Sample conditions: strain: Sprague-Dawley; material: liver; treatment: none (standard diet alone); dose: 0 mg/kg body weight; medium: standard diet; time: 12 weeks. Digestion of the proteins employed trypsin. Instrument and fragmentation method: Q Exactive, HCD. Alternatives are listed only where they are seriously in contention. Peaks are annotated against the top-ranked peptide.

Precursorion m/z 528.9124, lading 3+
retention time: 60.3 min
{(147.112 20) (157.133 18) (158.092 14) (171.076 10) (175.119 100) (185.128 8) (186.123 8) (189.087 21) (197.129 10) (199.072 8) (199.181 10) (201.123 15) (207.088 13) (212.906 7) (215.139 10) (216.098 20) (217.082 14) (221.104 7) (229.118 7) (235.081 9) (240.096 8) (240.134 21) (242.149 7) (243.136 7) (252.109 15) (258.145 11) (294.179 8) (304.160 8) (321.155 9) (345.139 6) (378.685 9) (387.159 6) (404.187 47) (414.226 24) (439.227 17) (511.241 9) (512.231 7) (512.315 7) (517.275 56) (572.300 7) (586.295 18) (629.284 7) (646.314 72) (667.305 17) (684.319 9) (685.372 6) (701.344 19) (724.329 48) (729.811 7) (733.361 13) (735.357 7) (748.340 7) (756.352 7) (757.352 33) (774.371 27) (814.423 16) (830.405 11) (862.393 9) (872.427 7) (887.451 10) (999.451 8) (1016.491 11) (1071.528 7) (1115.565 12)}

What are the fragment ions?
175.12 [y1], 439.23 [y3], 586.30 [y4], 733.36 [y5], 862.39 [y6], 667.31 [y10^2], 724.33 [y11^2], 252.11 [b2], 158.09 [y1-17], 321.16 [y2-17], 235.08 [b2-17]

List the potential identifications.
HNGREEEFFTYR
Confidence in the match: confident, 99%
Other possibilities: none close

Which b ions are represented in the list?
b2.